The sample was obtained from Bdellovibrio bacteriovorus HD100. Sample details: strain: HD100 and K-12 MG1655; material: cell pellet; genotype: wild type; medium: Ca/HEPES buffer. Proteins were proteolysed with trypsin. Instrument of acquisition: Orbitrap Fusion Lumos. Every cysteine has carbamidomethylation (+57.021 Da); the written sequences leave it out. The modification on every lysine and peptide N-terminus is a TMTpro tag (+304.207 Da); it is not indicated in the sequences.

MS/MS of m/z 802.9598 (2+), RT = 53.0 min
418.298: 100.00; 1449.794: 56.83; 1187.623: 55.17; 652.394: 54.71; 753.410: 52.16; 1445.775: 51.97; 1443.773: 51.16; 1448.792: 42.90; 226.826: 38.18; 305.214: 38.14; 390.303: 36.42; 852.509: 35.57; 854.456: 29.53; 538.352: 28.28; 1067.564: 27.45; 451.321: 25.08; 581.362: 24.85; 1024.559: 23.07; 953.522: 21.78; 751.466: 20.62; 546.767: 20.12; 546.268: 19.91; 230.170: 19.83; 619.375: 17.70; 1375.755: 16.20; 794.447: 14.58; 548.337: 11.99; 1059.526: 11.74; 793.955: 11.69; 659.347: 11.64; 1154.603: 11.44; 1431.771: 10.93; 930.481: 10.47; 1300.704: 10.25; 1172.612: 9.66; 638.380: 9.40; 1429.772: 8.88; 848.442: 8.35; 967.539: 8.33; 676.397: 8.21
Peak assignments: 418.298 [b1], 1187.623 [y8], 652.394 [y3], 753.410 [b4], 305.214 [whole tag], 390.303 [a1], 852.509 [y5], 854.456 [b5], 538.352 [y2], 1067.564 [b7], 451.321 [y1], 581.362 [b2], 1024.559 [y7], 953.522 [b6], 751.466 [y4], 794.447 [parent-NH3^2], 793.955 [parent-H2O^2], 1154.603 [b8], 638.380 [b3], 967.539 [y6]
Best match: IYGDTVNSK
Probability correct: 99%
Also possible: none close
Formula: C59[13C]14H119N13[15N]4O22
Theoretical neutral mass: 1603.9067 Da
Mass error: -1.0 ppm
Bond coverage: 8 of 8
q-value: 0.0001
Species: Bdellovibrio bacteriovorus
Precursor neutral mass: 1603.905 Da